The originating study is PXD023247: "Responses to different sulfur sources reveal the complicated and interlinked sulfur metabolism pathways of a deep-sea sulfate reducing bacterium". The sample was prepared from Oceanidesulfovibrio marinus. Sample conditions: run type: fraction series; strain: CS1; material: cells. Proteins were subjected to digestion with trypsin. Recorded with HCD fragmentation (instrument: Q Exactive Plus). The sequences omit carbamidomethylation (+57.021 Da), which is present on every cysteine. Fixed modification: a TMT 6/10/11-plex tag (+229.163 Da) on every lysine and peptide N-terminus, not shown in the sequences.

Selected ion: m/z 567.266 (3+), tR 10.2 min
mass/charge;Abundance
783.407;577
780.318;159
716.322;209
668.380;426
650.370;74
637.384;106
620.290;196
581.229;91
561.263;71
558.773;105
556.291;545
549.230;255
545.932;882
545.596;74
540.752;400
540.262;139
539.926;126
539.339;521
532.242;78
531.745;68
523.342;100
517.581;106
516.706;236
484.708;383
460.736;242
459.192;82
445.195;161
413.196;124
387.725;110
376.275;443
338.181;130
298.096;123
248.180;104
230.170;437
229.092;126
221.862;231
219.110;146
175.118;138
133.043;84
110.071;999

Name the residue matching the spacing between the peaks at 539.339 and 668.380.
The gap equals 129.041 and corresponds to glutamate (E), which has a residue mass of 129.043.

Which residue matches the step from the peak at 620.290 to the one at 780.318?
Difference 160.028, in line with cysteine (C) with carbamidomethylation (residue mass 160.031).

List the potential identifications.
1. M(+15.99)QDCHDEYK (99%)

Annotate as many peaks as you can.
110.071	H immonium
545.932	precursor-CH4SO³⁺
783.407	y4
556.291	b3-CH4SO
539.339	y2
376.275	y1
230.170	intact tag
668.380	y3
540.752	y6²⁺
460.736	y5²⁺
516.706	b6²⁺
716.322	b4-CH4SO
620.290	b3
780.318	b4
298.096	internal-CH
581.229	b7²⁺
133.043	C(cam) immonium
459.192	b5²⁺
532.242	y6-NH3²⁺
650.370	y3-H2O
561.263	precursor-H2O³⁺
531.745	y6-H2O²⁺

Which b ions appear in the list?
b3, b4, b5, b6 and b7.

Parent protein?
GAK system XXXCH domain-containing protein (DQK91_12515, A0A6P1ZH89), residues 181 to 189.